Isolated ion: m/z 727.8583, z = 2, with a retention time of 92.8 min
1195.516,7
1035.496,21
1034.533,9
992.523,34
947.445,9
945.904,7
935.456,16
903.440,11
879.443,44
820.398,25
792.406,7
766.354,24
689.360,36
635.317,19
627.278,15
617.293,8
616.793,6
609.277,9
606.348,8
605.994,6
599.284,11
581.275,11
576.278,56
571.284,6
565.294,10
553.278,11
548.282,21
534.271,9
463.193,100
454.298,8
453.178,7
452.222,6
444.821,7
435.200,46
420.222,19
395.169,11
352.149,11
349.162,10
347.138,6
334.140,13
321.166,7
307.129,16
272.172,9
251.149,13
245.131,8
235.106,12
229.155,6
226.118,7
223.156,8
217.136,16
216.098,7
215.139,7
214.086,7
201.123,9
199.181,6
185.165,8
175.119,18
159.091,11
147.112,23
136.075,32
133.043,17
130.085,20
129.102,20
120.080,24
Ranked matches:
1) (pyro)-QDVHLLMTNC(cam)IK	high
Mods: cyclisation to pyroglutamate on the N-terminus and carbamidomethylation on C10; Elemental formula: C62H103N17O19S2; Mass error: -2.5 ppm; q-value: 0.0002; Order not shown by the fragments: Q1-V3
Peak assignments: {"y1": 147.112, "y3": 420.222, "y4": 534.271, "y5": 635.317, "y6": 766.354, "y7": 879.443, "y8": 992.523, "y9^2": 565.294, "b4": 463.193, "b5": 576.278, "b6": 689.360, "b7": 820.398, "b9": 1035.496, "b10": 1195.516, "y1-H2O": 129.102, "y1-NH3": 130.085, "b8-H2O": 903.440, "b8-H2O^2": 452.222, "a4": 435.200, "a5": 548.282, "a7": 792.406, "internal TN": 216.098, "internal LM-CO": 217.136, "internal HL-CO": 223.156, "internal LM": 245.131, "internal HL": 251.149, "internal MTN": 347.138, "immonium C(cam)": 133.043}

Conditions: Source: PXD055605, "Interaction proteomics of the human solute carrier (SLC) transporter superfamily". The sample was prepared from Homo sapiens. Sample details: strain: HEK 293 Jump In T-REx; material: cells; genotype: overexpression of strep-HA-tagged SLC15A3; treatment: doxycycline induction; dose: 1 µg/mL doxycycline; time: 24 h induction; medium: high-glucose DMEM with 10% FBS; extract: StrepTactin affinity purification. Proteins were proteolysed with trypsin. Acquisition: HCD on Q Exactive.